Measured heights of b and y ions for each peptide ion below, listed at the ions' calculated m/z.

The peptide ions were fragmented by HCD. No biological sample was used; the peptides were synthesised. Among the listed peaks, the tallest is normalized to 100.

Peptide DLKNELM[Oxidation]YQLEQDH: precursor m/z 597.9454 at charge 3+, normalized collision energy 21
156.08 (Intensität 10) [y(1)] 229.12 (Intensität 17) [b(2)] 264.61 (Intensität 1) [y(4)(2+)] 271.10 (Intensität 6) [y(2)] 321.15 (Intensität 10) [y(5)(2+)] 357.20 (Intensität 10) [b(6)(2+)]
385.18 (Intensität 10) [y(6)(2+)] 399.16 (Intensität 14) [y(3)] 430.71 (Intensität 62) [b(7)(2+)] 466.71 (Intensität 30) [y(7)(2+)] 471.26 (Intensität 3) [b(4)] 512.24 (Intensität 20) [b(8)(2+)]
528.20 (Intensität 59) [y(4)] 540.23 (Intensität 27) [y(8)(2+)] 576.27 (Intensität 59) [b(9)(2+)] 596.77 (Intensität 8) [y(9)(2+)] 600.30 (Intensität 18) [b(5)] 632.82 (Intensität 24) [b(10)(2+)]
641.29 (Intensität 100) [y(5)] 697.34 (Intensität 6) [b(11)(2+)] 713.38 (Intensität 28) [b(6)] 718.31 (Intensität 4) [y(11)(2+)] 769.35 (Intensität 27) [y(6)] 782.36 (Intensität 37) [y(12)(2+)]
860.42 (Intensität 42) [b(7)] 932.41 (Intensität 38) [y(7)] 1023.48 (Intensität 10) [b(8)] 1079.45 (Intensität 6) [y(8)] 1151.54 (Intensität 7) [b(9)]

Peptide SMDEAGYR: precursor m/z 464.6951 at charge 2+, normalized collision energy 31
175.12 (Intensität 7) [y(1)] 219.08 (Intensität 11) [b(2)] 334.11 (Intensität 7) [b(3)] 338.18 (Intensität 2) [y(2)] 395.20 (Intensität 14) [y(3)] 466.24 (Intensität 31) [y(4)]
595.28 (Intensität 29) [y(5)] 710.31 (Intensität 100) [y(6)] 841.35 (Intensität 2) [y(7)]

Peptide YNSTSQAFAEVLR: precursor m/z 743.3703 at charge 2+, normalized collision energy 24
175.12 (Intensität 24) [y(1)] 278.11 (Intensität 50) [b(2)] 288.20 (Intensität 14) [y(2)] 365.15 (Intensität 28) [b(3)] 387.27 (Intensität 8) [y(3)] 516.31 (Intensität 13) [y(4)]
587.35 (Intensität 29) [y(5)] 604.82 (Intensität 21) [y(11)(2+)] 734.42 (Intensität 50) [y(6)] 752.32 (Intensität 11) [b(7)] 805.46 (Intensität 100) [y(7)] 933.52 (Intensität 52) [y(8)]
1020.55 (Intensität 58) [y(9)] 1121.59 (Intensität 43) [y(10)] 1208.63 (Intensität 71) [y(11)]

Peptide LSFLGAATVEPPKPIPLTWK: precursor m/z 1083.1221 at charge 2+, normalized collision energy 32
147.11 (Intensität 4) [y(1)] 333.19 (Intensität 11) [y(2)] 348.19 (Intensität 12) [b(3)] 434.24 (Intensität 5) [y(3)] 588.86 (Intensität 6) [y(10)(2+)] 589.33 (Intensität 7) [b(6)]
644.38 (Intensität 38) [y(5)] 660.37 (Intensität 6) [b(7)] 753.44 (Intensität 3) [y(13)(2+)] 761.42 (Intensität 5) [b(8)] 788.96 (Intensität 4) [y(14)(2+)] 824.48 (Intensität 4) [y(15)(2+)]
852.99 (Intensität 7) [y(16)(2+)] 854.51 (Intensität 20) [y(7)] 982.61 (Intensität 3) [y(8)] 989.53 (Intensität 5) [b(10)] 1079.66 (Intensität 7) [y(9)] 1176.71 (Intensität 100) [y(10)]
1305.76 (Intensität 21) [y(11)] 1404.82 (Intensität 14) [y(12)] 1505.87 (Intensität 22) [y(13)] 1576.91 (Intensität 14) [y(14)] 1647.95 (Intensität 3) [y(15)] 1704.97 (Intensität 10) [y(16)]

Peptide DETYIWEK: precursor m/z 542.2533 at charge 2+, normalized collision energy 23
147.11 (Intensität 7) [y(1)] 245.08 (Intensität 60) [b(2)] 276.16 (Intensität 7) [y(2)] 346.12 (Intensität 17) [b(3)] 369.69 (Intensität 1) [y(5)(2+)] 420.22 (Intensität 8) [y(6)(2+)]
462.23 (Intensität 23) [y(3)] 509.19 (Intensität 5) [b(4)] 575.32 (Intensität 25) [y(4)] 622.27 (Intensität 4) [b(5)] 738.38 (Intensität 43) [y(5)] 808.35 (Intensität 1) [b(6)]
839.43 (Intensität 100) [y(6)] 937.39 (Intensität 1) [b(7)]

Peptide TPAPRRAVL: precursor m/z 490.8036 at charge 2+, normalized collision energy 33
132.10 (Intensität 31) [y(1)] 199.11 (Intensität 52) [b(2)] 231.17 (Intensität 10) [y(2)] 270.14 (Intensität 29) [b(3)] 340.20 (Intensität 29) [b(6)(2+)] 356.23 (Intensität 31) [y(6)(2+)]
375.72 (Intensität 24) [b(7)(2+)] 391.75 (Intensität 19) [y(7)(2+)] 425.26 (Intensität 48) [b(8)(2+)] 440.28 (Intensität 100) [y(8)(2+)] 458.31 (Intensität 10) [y(4)] 711.46 (Intensität 17) [y(6)]

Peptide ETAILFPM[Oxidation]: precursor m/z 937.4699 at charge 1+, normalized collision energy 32
166.05 (Intensität 9) [y(1)] 231.10 (Intensität 2) [b(2)] 263.11 (Intensität 100) [y(2)] 302.13 (Intensität 14) [b(3)] 410.17 (Intensität 20) [y(3)] 415.22 (Intensität 19) [b(4)]
528.30 (Intensität 7) [b(5)] 675.37 (Intensität 1) [b(6)]

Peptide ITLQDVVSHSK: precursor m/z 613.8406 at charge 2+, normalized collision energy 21
147.11 (Intensität 13) [y(1)] 215.14 (Intensität 34) [b(2)] 234.14 (Intensität 17) [y(2)] 456.28 (Intensität 16) [b(4)] 458.24 (Intensität 30) [y(4)] 506.77 (Intensität 100) [y(9)(2+)]
557.30 (Intensität 79) [y(5)] 571.31 (Intensität 17) [b(5)] 656.37 (Intensität 15) [y(6)] 769.45 (Intensität 13) [b(7)] 771.40 (Intensität 41) [y(7)] 899.46 (Intensität 41) [y(8)]
993.54 (Intensität 12) [b(9)] 1012.54 (Intensität 53) [y(9)]

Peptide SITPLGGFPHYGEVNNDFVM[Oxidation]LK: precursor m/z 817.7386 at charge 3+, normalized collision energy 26
147.11 (Intensität 6) [y(1)] 201.12 (Intensität 100) [b(2)] 260.20 (Intensität 6) [y(2)] 302.17 (Intensität 53) [b(3)] 407.23 (Intensität 12) [y(3)] 506.30 (Intensität 6) [y(4)]
569.33 (Intensität 4) [b(6)] 653.37 (Intensität 12) [y(5)] 722.84 (Intensität 4) [y(12)(2+)] 768.40 (Intensität 4) [y(6)] 791.37 (Intensität 6) [y(13)(2+)] 839.90 (Intensität 22) [y(14)(2+)]
882.44 (Intensität 8) [y(7)] 913.43 (Intensität 4) [y(15)(2+)] 941.94 (Intensität 10) [y(16)(2+)] 970.45 (Intensität 61) [y(17)(2+)] 996.48 (Intensität 14) [y(8)] 1027.00 (Intensität 25) [y(18)(2+)]
1075.52 (Intensität 80) [y(19)(2+)] 1095.55 (Intensität 10) [y(9)] 1126.05 (Intensität 20) [y(20)(2+)] 1281.61 (Intensität 12) [y(11)] 1444.68 (Intensität 6) [y(12)] 1678.79 (Intensität 4) [y(14)]

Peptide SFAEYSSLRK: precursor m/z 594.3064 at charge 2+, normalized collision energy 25
147.11 (Intensität 7) [y(1)] 235.11 (Intensität 83) [b(2)] 303.21 (Intensität 6) [y(2)] 306.14 (Intensität 47) [b(3)] 377.22 (Intensität 8) [y(6)(2+)] 416.30 (Intensität 5) [y(3)]
435.19 (Intensität 30) [b(4)] 441.74 (Intensität 17) [y(7)(2+)] 477.26 (Intensität 100) [y(8)(2+)] 503.33 (Intensität 18) [y(4)] 521.25 (Intensität 5) [b(9)(2+)] 550.79 (Intensität 19) [y(9)(2+)]
590.36 (Intensität 69) [y(5)] 598.25 (Intensität 8) [b(5)] 685.28 (Intensität 2) [b(6)] 753.43 (Intensität 79) [y(6)] 882.47 (Intensität 50) [y(7)] 953.51 (Intensität 86) [y(8)]
1041.50 (Intensität 6) [b(9)]

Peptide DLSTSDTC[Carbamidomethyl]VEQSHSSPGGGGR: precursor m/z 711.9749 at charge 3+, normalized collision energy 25
229.12 (Intensität 39) [b(2)] 316.15 (Intensität 13) [b(3)] 403.20 (Intensität 2) [y(5)] 417.20 (Intensität 2) [b(4)] 449.71 (Intensität 4) [y(10)(2+)] 500.26 (Intensität 14) [y(6)]
513.74 (Intensität 3) [y(11)(2+)] 578.26 (Intensität 10) [y(12)(2+)] 587.29 (Intensität 7) [y(7)] 627.79 (Intensität 9) [y(13)(2+)] 674.32 (Intensität 9) [y(8)] 707.81 (Intensität 16) [y(14)(2+)]
758.33 (Intensität 27) [y(15)(2+)] 811.38 (Intensität 5) [y(9)] 815.85 (Intensität 38) [y(16)(2+)] 859.36 (Intensität 87) [y(17)(2+)] 898.41 (Intensität 5) [y(10)] 909.89 (Intensität 48) [y(18)(2+)]
953.40 (Intensität 100) [y(19)(2+)] 1026.47 (Intensität 4) [y(11)] 1155.51 (Intensität 5) [y(12)]

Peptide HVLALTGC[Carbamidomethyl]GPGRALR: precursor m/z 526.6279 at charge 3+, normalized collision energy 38
175.12 (Intensität 25) [y(1)] 237.13 (Intensität 34) [b(2)] 288.20 (Intensität 2) [y(2)] 335.21 (Intensität 1) [y(6)(2+)] 350.22 (Intensität 3) [b(3)] 359.24 (Intensität 4) [y(3)]
363.72 (Intensität 2) [y(7)(2+)] 421.26 (Intensität 3) [b(4)] 443.74 (Intensität 1) [y(8)(2+)] 472.25 (Intensität 5) [y(9)(2+)] 522.77 (Intensität 11) [y(10)(2+)] 534.34 (Intensität 1) [b(5)]
579.31 (Intensität 14) [y(11)(2+)] 614.83 (Intensität 31) [y(12)(2+)] 671.37 (Intensität 100) [y(13)(2+)] 720.91 (Intensität 32) [y(14)(2+)] 726.44 (Intensität 3) [y(7)] 943.49 (Intensität 2) [y(9)]
1044.54 (Intensität 2) [y(10)]